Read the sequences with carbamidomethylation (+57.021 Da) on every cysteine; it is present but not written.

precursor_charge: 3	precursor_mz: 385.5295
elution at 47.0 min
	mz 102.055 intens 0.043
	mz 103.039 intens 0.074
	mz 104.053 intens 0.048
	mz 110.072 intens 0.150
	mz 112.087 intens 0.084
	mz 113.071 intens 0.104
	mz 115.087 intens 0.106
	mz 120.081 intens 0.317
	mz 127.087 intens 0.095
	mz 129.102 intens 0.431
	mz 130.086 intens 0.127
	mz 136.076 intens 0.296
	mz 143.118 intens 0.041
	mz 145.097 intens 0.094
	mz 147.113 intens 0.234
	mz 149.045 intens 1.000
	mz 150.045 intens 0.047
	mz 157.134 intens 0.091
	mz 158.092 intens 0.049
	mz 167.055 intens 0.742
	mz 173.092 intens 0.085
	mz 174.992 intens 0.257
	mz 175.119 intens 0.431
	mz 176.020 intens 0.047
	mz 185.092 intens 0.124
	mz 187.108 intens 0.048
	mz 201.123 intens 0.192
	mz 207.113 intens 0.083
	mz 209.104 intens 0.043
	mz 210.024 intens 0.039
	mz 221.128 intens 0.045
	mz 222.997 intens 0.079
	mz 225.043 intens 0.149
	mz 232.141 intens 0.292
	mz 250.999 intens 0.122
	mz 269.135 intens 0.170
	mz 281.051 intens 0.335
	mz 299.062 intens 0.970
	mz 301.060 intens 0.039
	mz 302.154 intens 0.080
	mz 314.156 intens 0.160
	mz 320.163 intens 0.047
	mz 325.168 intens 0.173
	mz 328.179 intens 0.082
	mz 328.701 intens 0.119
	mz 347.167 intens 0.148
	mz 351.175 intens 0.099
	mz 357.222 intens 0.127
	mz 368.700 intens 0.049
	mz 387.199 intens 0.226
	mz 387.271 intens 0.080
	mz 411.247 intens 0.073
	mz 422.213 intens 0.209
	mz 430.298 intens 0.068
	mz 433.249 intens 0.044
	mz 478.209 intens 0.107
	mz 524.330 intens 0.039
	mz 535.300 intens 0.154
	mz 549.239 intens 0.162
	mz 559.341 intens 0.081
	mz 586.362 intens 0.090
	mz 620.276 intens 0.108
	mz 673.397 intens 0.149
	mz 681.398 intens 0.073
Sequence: HAAAALAAMN(deam)GR - 99%
Modifications: deamidation on N10 | Formula: C47H79N17O15S | Theoretical neutral mass: 1153.5662 Da | Matched intensity: 20% | Cleavages seen: 9 of 11 | From protein: Cytotoxic granule associated RNA binding protein TIA1 (TIA1, P31483) | Location: 58-69 | Stretches of unproven order: H1-A2
Matched peaks:
104.053	immonium M
110.072	immonium H
112.087	immonium R-NH3
158.092	y1-NH3
175.119	y1
209.104	b2
232.141	y2
347.167	y3
351.175	b4
422.213	b5
478.209	y4
535.300	b6
549.239	y5
620.276	y6

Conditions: The sample was sourced from Homo sapiens. Conditions of this sample: strain: Saos-2; material: cells; extract: co-immunoprecipitate. The peptides result from digestion with trypsin. Acquisition details: instrument Q Exactive HF, fragmentation HCD.